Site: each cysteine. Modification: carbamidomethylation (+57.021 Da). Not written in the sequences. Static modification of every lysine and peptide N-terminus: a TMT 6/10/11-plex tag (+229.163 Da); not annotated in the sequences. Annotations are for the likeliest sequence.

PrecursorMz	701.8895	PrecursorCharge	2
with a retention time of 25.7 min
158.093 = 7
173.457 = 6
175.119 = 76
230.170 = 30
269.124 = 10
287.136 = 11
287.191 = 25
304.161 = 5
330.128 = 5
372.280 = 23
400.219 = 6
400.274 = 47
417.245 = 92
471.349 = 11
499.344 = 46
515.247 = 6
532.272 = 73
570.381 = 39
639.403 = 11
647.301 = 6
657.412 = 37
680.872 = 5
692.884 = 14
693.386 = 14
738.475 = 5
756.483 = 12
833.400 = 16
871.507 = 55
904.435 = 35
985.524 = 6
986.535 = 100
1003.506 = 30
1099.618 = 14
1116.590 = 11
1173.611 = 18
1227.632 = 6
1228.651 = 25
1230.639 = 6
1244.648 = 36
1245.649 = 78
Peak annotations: 158.093 -> y1-NH3, 175.119 -> y1, 230.170 -> whole tag, 287.136 -> y2-NH3, 287.191 -> b1, 304.161 -> y2, 330.128 -> int(VDD), 372.280 -> a2, 400.219 -> y3-NH3, 400.274 -> b2, 417.245 -> y3, 471.349 -> a3, 499.344 -> b3, 515.247 -> y4-NH3, 532.272 -> y4, 570.381 -> b4, 639.403 -> b5-H2O, 647.301 -> y5, 657.412 -> b5, 692.884 -> p-H2O 2+, 693.386 -> p-H2O 2+ isotope, 738.475 -> b6-H2O, 756.483 -> b6, 833.400 -> y7, 871.507 -> b7, 904.435 -> y8, 986.535 -> b8, 1003.506 -> y9, 1099.618 -> b9, 1116.590 -> y10, 1228.651 -> b10
Likeliest peptide: GLVASVDDLER
Reliability: firm
Other candidates: -
Mods: only the fixed ones | Monoisotopic mass: 1401.7666 Da | Precursor mass error: -1.6 ppm | Backbone bonds with an ion: 10 of 10 | Residues whose order the peaks leave open: none

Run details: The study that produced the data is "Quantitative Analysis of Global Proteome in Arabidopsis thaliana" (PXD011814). Sample origin: Arabidopsis thaliana. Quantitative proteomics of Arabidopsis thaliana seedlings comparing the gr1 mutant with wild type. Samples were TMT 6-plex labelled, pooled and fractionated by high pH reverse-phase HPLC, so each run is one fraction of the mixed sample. Proteolysis: trypsin. MS/MS on Q Exactive, fragmentation by HCD.